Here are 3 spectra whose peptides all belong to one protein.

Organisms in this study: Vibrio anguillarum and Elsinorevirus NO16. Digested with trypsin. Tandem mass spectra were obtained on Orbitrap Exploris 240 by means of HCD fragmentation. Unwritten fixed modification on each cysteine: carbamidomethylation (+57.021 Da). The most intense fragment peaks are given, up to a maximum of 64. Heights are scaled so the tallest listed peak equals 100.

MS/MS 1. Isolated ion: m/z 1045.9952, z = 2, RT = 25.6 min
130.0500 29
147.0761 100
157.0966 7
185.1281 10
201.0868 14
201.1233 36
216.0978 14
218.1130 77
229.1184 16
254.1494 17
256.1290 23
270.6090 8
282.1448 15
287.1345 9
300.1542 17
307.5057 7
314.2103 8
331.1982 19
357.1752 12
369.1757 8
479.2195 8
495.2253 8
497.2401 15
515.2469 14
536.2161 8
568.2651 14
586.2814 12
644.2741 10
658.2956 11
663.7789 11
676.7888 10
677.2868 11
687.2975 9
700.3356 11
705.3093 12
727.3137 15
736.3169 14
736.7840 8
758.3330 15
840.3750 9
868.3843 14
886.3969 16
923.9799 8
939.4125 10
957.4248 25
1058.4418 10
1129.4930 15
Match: EVASQANDAAGDGTTTATVLAQ (0.99)
Ion assignments:
* 147.0761 = y1+
* 218.1130 = y2+
* 331.1982 = y3+
* 229.1184 = b2+
* 300.1542 = b3+
* 515.2469 = b5+
* 586.2814 = b6+
* 700.3356 = b7+
* 886.3969 = b9+
* 957.4248 = b10+
* 1129.4930 = b12+
* 130.0500 = y1-NH3+
* 201.0868 = y2-NH3+
* 282.1448 = b3-H2O+
* 369.1757 = b4-H2O+
* 497.2401 = b5-H2O+
* 568.2651 = b6-H2O+
* 868.3843 = b9-H2O+
* 939.4125 = b10-H2O+
* 201.1233 = a2+
* 185.1281 = internal-LA
* 216.0978 = internal-SQ
* 287.1345 = internal-ASQ
* 314.2103 = internal-TVL

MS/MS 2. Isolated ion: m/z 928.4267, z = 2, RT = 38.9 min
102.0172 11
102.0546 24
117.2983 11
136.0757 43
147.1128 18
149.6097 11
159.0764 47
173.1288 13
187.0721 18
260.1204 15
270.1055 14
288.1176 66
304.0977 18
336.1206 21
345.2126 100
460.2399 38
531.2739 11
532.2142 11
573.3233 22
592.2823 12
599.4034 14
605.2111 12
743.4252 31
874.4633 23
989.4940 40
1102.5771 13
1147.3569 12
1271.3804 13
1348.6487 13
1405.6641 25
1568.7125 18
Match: TGEYGDMIDMGILDPTK (0.99)
Ion assignments:
* 147.1128 = y1+
* 345.2126 = y3+
* 460.2399 = y4+
* 573.3233 = y5+
* 743.4252 = y7+
* 874.4633 = y8+
* 989.4940 = y9+
* 1102.5771 = y10+
* 1348.6487 = y12+
* 1405.6641 = y13+
* 1568.7125 = y14+
* 159.0764 = b2+
* 288.1176 = b3+
* 270.1055 = b3-H2O+
* 605.2111 = b6-H2O+
* 260.1204 = a3+
* 187.0721 = internal-GE
* 304.0977 = internal-GDM
* 336.1206 = internal-YGD
* 102.0546 = immonium E
* 136.0757 = immonium Y

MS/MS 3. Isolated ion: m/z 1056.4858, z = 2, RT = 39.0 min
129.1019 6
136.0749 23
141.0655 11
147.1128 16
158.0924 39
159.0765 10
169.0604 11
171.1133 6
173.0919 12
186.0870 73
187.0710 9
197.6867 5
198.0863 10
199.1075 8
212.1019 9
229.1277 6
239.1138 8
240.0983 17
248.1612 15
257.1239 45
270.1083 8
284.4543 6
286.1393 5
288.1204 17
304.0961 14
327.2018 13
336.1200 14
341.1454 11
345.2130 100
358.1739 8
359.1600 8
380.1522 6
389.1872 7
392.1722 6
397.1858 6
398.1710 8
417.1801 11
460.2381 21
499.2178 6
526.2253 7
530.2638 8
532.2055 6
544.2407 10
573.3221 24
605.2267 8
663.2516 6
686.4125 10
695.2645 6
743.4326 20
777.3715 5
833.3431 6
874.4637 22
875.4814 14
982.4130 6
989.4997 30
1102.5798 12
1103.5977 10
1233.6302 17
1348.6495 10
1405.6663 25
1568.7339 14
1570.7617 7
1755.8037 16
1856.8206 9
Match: NAATGEYGDMIDMGILDPTK (0.99)
Ion assignments:
* 147.1128 = y1+
* 248.1612 = y2+
* 345.2130 = y3+
* 460.2381 = y4+
* 573.3221 = y5+
* 686.4125 = y6+
* 743.4326 = y7+
* 874.4637 = y8+
* 989.4997 = y9+
* 1102.5798 = y10+
* 1233.6302 = y11+
* 1348.6495 = y12+
* 1405.6663 = y13+
* 1568.7339 = y14+
* 186.0870 = b2+
* 257.1239 = b3+
* 358.1739 = b4+
* 544.2407 = b6+
* 129.1019 = y1-H2O+
* 327.2018 = y3-H2O+
* 169.0604 = b2-NH3+
* 239.1138 = b3-H2O+
* 240.0983 = b3-NH3+
* 341.1454 = b4-NH3+
* 397.1858 = b5-H2O+
* 398.1710 = b5-NH3+
* 526.2253 = b6-H2O+
* 158.0924 = a2+
* 229.1277 = a3+
* 141.0655 = internal-TG-H2O
* 159.0765 = internal-TG
* 171.1133 = internal-GI
* 173.0919 = internal-AT
* 187.0710 = internal-GE
* 199.1075 = internal-PT
* 270.1083 = internal-TGE-H2O
* 288.1204 = internal-TGE
* 304.0961 = internal-GDM
* 336.1200 = internal-YGD
* 417.1801 = internal-GDMI
* 136.0749 = immonium Y

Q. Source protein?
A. Chaperonin GroEL (groL, A0ABD4KMS5, Vibrio anguillarum).

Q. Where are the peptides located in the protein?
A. EVASQANDAAGDGTTTATVLAQ (76-97), NAATGEYGDMIDMGILDPTK (479-498), TGEYGDMIDMGILDPTK (482-498).

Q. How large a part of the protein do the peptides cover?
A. 8% of the sequence (42 out of 544 residues).